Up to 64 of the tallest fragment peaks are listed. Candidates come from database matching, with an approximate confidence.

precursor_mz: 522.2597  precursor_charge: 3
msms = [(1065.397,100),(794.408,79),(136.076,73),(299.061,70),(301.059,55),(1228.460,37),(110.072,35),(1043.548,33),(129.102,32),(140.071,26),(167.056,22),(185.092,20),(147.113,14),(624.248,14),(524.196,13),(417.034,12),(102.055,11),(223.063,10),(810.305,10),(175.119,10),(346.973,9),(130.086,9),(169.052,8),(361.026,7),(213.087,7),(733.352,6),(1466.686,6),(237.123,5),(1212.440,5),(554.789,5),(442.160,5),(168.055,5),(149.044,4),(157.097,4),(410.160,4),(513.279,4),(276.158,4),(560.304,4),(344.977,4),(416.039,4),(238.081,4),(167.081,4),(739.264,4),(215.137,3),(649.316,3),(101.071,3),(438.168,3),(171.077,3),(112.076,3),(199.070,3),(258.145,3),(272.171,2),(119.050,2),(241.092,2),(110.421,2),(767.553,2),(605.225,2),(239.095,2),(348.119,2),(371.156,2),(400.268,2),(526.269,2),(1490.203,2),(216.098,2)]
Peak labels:
175.119 y1 +R
272.171 y2 +P
400.268 y3 +K
560.304 y4 +C[Carbamidomethyl]
794.408 y6 +PH
526.269 y9++ +SAV
554.789 y10++ +G
733.352 y14++
157.097 b2 +VG
129.102 a2
216.098 int(GSA)
258.145 int(SAV)
102.055 immonium E
110.072 immonium H
Top candidate: VGGNEGSAVPHC[Carbamidomethyl]KPR
Conf.: very high, 99%
Next best: nothing close
Modified residues: carbamidomethylation on C12; Elemental formula: C64H105N23O21S; Mass error: -0.2 ppm; From protein: Helicase, putative (Tb09.211.4430, Q38D68); Species: Trypanosoma brucei; Neutral mass: 1563.757 Da; Order taken from the database: G3-E5, S7-V9, P10-H11

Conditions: The sample was obtained from Trypanosoma brucei. Recorded for this sample: material: cells; time: bloodstream form. The digestion used trypsin. Spectrometer: Q Exactive. These are deconvoluted peaks, so an ion of higher charge, the precursor included, can appear at its 1+ m/z.